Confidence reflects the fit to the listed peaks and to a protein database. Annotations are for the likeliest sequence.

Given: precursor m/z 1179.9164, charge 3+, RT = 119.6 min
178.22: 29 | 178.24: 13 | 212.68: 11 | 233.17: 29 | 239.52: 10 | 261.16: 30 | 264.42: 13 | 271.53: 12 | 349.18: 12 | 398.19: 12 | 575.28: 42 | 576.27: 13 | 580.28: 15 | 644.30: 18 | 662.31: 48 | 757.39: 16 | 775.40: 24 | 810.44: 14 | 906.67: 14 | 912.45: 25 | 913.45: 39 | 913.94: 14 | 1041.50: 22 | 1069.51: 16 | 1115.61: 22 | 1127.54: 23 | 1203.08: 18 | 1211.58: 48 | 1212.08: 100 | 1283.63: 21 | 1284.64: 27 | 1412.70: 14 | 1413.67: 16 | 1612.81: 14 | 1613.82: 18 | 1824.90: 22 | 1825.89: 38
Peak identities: 233.17: a2; 261.16: b2; 349.18: y3; 575.28: y5; 644.30: y6-H2O; 662.31: y6; 757.39: b7-H2O; 775.40: b7; 912.45: y8; 913.45: y17^2; 1041.50: y9; 1069.51: y21^2; 1115.61: b10; 1203.08: y24-H2O^2; 1212.08: y24^2; 1284.64: y12; 1413.67: y13; 1825.89: y17
Rank 1: LFLGDQTINLPTSGPGTPDSIEGVSQ(deam)HLSPESSR
Estimated confidence: 60%
Lower-ranked matches: LFLGDQTINLPTSGPGTPDSIEGVSQHLSPESSR selected as M+1 (confidence 5%)

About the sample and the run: The sample was taken from Homo sapiens. Sample conditions: material: retinal pigment epithelium, organelle-enriched fraction; clinical group: early AMD (Minnesota Grading System stage 2). Protease used: trypsin. MS instrument: Orbitrap Fusion Lumos.